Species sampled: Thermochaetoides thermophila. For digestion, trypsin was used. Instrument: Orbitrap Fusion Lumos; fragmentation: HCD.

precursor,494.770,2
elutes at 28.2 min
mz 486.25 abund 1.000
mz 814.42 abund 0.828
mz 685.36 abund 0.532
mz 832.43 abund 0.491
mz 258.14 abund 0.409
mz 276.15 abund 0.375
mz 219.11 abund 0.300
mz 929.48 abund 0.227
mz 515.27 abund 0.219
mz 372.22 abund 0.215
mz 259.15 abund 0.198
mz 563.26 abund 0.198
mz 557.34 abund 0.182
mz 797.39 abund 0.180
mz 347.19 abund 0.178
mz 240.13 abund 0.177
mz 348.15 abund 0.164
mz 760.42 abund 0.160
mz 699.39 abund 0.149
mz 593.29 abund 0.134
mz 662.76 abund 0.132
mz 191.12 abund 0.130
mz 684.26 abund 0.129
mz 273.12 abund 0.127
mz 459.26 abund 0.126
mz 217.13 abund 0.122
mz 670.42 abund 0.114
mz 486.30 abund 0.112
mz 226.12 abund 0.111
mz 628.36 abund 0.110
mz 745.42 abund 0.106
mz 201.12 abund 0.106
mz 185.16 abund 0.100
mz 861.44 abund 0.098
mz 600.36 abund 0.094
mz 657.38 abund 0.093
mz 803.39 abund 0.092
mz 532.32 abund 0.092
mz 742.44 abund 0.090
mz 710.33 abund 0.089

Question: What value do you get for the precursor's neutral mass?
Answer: Subtract 1.00728 from the m/z and multiply the result by 2: 987.525 Da.

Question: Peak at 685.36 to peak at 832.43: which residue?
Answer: Taking the difference yields 147.07, in agreement with phenylalanine (F), residue mass 147.07.

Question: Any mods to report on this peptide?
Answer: No, none to report.

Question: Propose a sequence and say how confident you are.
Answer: RFPNIADR, probability 0.99

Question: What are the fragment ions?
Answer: y2-NH3 at 273.12 | parent-NH3^2 at 486.25 | b4 at 515.27 | a5 at 600.36 | b5 at 628.36 | y6 at 685.36 | b6 at 699.39 | b7-NH3 at 797.39 | b7 at 814.42 | y7 at 832.43